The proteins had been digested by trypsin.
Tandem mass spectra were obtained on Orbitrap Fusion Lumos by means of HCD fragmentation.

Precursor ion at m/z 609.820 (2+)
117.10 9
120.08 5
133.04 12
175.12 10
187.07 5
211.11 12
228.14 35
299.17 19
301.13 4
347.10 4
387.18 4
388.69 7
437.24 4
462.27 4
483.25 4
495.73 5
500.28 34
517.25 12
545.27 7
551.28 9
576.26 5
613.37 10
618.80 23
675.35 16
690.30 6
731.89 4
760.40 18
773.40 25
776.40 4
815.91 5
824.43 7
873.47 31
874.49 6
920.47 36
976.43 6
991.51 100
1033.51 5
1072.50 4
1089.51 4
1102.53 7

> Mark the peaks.
ion	m/z
y1	175.12
y4	500.28
y5	613.37
y6	773.40
y7	920.47
y8	991.51
b2	228.14
b3	299.17
y4-NH3	483.25
y9-NH3	1102.53
y9-H2O²⁺	551.28
b2-NH3	211.11
imm(F)	120.08
imm(C(cam))	133.04

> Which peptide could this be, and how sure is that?
VQAFC[+57.0215]IPLDR
Confidence in the match: 99%
Likely co-fragmented peptide: GEC[+57.0215]PWQAMLK (2+), giving b2 187.07, b3 347.10, y4 462.27, y7 873.47, y8 1033.51